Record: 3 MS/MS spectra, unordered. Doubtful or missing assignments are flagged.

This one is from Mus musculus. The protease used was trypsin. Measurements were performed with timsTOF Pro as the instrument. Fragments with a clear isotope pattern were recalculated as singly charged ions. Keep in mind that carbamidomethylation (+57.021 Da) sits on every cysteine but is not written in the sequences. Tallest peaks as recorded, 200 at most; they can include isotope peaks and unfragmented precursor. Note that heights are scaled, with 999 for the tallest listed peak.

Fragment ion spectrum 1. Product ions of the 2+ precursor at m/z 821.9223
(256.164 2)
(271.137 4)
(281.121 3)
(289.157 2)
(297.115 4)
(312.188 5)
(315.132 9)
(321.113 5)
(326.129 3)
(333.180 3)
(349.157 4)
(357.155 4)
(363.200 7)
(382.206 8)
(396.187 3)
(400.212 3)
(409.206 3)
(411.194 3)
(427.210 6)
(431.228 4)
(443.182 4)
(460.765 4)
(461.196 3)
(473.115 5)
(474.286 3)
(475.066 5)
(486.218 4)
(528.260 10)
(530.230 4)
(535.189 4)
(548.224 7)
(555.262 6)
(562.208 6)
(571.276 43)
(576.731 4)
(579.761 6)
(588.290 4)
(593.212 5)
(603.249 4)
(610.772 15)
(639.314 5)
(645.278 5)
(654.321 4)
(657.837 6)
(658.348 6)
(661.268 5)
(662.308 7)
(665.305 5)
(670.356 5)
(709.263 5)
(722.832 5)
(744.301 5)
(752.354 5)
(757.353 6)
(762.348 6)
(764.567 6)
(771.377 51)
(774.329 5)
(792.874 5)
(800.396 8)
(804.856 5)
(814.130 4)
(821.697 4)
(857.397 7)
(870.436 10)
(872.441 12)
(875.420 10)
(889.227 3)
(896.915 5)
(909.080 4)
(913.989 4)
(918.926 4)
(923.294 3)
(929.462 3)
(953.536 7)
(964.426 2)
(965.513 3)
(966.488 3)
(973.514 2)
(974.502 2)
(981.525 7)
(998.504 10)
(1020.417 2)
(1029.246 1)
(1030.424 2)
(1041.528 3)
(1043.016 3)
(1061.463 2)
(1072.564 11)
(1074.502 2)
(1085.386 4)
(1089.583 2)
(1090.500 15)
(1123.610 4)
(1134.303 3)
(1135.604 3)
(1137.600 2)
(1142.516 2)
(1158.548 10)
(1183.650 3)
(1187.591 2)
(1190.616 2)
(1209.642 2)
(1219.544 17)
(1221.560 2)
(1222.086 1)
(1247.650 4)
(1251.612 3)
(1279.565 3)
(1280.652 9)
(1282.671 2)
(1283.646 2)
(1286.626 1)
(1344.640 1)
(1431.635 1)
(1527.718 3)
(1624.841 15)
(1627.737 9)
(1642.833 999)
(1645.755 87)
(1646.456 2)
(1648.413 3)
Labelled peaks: y(3) +STR 363.200, y(6) +PSD 662.308, y(8) +PI 872.441, y(9) +T 973.514, y(10) +V 1072.564, y(11) +D 1187.591, b(5) 571.276, b(6) +V 670.356, b(9) +TPI 981.525, b(12) +PSD 1280.652, y(4)-17 461.196, y(5)-17 548.224, y(6)-17 645.278, a(9) 953.536, prec 1642.833
First choice: GRIEDVTPIPSDSTR
Posterior probability: 60%
Close rivals: none of these, probability 40%
Precursor neutral mass: 1641.830 Da

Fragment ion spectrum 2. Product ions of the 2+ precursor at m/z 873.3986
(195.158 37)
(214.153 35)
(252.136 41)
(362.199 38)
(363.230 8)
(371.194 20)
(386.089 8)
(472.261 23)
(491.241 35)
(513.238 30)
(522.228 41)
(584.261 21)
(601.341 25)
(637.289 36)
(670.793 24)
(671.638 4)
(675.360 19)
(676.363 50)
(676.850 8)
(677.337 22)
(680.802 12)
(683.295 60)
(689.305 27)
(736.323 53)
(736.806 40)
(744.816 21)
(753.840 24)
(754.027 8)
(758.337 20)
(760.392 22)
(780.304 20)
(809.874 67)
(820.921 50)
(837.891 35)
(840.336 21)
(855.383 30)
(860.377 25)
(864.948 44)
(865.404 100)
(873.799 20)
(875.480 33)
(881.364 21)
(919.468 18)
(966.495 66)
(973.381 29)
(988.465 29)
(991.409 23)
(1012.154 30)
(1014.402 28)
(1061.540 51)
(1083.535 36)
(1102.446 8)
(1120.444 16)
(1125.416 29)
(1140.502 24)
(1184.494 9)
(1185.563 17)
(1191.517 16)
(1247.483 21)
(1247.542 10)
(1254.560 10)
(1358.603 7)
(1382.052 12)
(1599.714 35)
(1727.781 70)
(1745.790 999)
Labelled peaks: y(3) +SQK 362.199, y(4) +E 491.241, y(6) +LA 675.360, y(9) +AGY 966.495, y(12) +GSD(na) 1247.542, y(16)^2 837.891, b(4) 371.194, b(8) 780.304, b(12) 1184.494, b(16) 1599.714, y(13)-17 1358.603, a(3) 214.153, prec 1745.790
First choice: AGLEQGSDAGYLAESQK with a sodium ion in place of a proton (+21.982 Da) (unlocalised)
Posterior probability: 40%
Close rivals: none of these, probability 60%
Precursor neutral mass: 1744.783 Da

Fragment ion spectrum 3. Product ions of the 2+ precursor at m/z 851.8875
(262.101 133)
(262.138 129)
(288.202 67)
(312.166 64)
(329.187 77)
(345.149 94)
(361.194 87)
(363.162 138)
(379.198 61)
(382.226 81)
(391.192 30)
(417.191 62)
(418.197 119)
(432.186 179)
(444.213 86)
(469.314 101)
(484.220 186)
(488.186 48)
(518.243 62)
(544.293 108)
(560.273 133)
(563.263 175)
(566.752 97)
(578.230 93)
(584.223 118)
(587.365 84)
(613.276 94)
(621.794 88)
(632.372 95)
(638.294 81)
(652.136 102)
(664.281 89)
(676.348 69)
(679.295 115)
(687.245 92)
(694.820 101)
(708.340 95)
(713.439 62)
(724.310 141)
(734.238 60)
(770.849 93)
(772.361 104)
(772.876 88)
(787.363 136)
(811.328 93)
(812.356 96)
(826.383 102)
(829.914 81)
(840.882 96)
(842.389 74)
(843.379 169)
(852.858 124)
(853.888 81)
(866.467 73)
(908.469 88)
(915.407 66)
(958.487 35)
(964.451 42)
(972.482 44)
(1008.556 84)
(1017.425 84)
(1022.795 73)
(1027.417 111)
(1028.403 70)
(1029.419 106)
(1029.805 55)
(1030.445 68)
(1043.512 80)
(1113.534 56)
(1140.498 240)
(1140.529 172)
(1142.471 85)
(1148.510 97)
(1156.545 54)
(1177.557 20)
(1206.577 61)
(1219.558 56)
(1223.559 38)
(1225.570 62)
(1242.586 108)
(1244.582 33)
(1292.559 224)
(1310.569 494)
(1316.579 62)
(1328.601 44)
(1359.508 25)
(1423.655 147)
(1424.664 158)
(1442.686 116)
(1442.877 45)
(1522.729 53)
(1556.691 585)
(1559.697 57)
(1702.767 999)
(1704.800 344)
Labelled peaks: y(2) +DQ 262.101, y(5) +TSL 563.263, y(6) +I 676.348, b(3) +FQS 363.162, b(6) +SHH 724.310, b(9) +STD 1027.417, b(10) +I 1140.498, b(14) 1556.691, y(4)-18 444.213, b(3)-18 345.149, b(4)-18 432.186, b(12)-18 1310.569, b(13)-18 1423.655, prec-17^2 843.379, b(13)-18 isotope 1424.664
First choice: FQSSHHSTDITSLDQ
Posterior probability: 99%
PTMs: none
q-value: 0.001
Precursor neutral mass: 1701.760 Da